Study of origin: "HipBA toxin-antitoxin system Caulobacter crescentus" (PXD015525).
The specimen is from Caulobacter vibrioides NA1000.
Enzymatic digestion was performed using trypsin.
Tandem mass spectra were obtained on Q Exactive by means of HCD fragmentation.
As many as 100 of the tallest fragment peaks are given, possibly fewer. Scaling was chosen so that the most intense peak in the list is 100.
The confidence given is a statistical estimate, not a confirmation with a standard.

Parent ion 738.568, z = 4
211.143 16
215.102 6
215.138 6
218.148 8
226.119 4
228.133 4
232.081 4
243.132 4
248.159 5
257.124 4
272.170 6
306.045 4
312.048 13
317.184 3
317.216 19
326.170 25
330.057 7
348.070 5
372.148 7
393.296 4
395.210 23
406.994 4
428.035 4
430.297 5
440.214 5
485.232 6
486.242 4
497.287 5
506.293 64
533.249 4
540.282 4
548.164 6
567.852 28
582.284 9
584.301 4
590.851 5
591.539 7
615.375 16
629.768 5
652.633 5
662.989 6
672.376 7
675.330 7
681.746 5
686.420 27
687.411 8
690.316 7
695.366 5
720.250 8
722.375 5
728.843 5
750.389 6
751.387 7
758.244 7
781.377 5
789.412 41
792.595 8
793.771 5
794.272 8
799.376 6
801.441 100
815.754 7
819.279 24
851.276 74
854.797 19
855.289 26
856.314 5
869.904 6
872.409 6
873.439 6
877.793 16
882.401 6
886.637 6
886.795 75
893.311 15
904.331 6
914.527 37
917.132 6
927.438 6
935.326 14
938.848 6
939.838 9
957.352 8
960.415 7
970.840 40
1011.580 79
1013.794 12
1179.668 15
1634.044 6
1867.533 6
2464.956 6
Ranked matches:
#1 ADMDDHAHHM[Oxidation]MMM[Oxidation]DAPAPLDANAIVAK [35%]
#2 ADMDDHAHHMM[Oxidation]MM[Oxidation]DAPAPLDANAIVAK [30%]
#3 ADMDDHAHHMMM[Oxidation]M[Oxidation]DAPAPLDANAIVAK [20%]
#4 something unlisted [15%]
The fragments leave the site open.
Source protein: PiuB-related membrane protein (CCNA_03616, A0A0H3CDU1)
Residues: 276-302
Observed mass: 2950.243 Da
Fragment matches (first sequence): y8 at 801.44 | y10 at 1011.58 | b15++ at 886.80 | b14++ at 851.28 | y10++ at 506.29 | b17++ at 970.84 | y9 at 914.53 | b14+++ at 567.85 | y7 at 686.42 | int. PLD at 326.17 | y3 at 317.22 | y6 at 615.38 | int. PL at 211.14 | b15-H2O++ at 877.79 | b8 at 893.31 | y12 at 1179.67 | b16++ at 935.33 | int. PLDANA at 582.28 | y2 at 218.15 | b13++ 13C at 794.27 | b12++ at 720.25 | int. DANA at 372.15 | b15+++ at 591.54 | b5 at 548.16 | b13++ at 793.77 | y10-H2O++ at 497.29 | y4 at 430.30 | int. ANA at 257.12